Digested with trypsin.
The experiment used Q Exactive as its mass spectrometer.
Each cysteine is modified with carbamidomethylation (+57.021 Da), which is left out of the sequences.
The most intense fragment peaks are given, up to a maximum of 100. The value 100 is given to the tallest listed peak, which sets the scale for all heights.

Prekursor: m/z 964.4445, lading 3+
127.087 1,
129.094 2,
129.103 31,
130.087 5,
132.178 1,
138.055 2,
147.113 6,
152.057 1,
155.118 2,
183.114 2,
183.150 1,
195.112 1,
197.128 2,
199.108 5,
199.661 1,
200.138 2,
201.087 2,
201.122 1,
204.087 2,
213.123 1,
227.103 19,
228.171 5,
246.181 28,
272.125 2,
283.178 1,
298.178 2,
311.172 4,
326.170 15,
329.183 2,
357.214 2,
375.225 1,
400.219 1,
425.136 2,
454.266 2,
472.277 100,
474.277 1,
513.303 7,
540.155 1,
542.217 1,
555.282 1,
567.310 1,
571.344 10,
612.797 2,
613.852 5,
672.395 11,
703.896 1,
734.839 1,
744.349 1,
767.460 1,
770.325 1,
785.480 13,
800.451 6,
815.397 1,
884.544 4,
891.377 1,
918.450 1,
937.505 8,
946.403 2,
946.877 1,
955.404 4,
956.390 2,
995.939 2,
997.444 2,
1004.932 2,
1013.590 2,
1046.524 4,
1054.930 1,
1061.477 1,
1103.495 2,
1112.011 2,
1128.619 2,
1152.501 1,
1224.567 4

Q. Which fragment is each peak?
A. 147.11 is y1, 246.18 is y2, 375.23 is y3, 472.28 is y4, 571.34 is y5, 672.40 is y6, 785.48 is y7, 884.54 is y8, 1013.59 is y9, 1128.62 is y10, 200.14 is b2, 329.18 is b3, 400.22 is b4, 513.30 is b5, 800.45 is b8, 937.51 is b9, 555.28 is b11^2, 612.80 is b12^2, 129.10 is y1-18, 130.09 is y1-17, 228.17 is y2-18, 357.21 is y3-18, 454.27 is y4-18, 767.46 is y7-18, 997.44 is y18-98^2, 183.11 is b2-17, 311.17 is b3-18, 955.40 is b18-98^2, 1004.93 is b19-98^2, 1061.48 is b20-98^2, 1112.01 is b21-98^2, 197.13 is VP internal, 199.11 is PE-28 internal, 201.09 is AE internal, 201.12 is LS internal, 227.10 is PE internal, 272.13 is AEA internal, 298.18 is TVP internal, 326.17 is VPE internal

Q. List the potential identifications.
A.
#1 KAEALSSLHGDDQDS(+79.97)EDEVLTVPEVK (prob. 99%)

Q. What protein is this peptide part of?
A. Cation-independent mannose-6-phosphate receptor (Igf2r, Q07113), residues 2387 to 2412.

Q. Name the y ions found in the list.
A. y1, y2, y3, y4, y5, y6, y7, y8, y9 and y10.

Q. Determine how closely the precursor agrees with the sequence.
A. From the calculated m/z, 964.4446, an error of -0.2 ppm follows.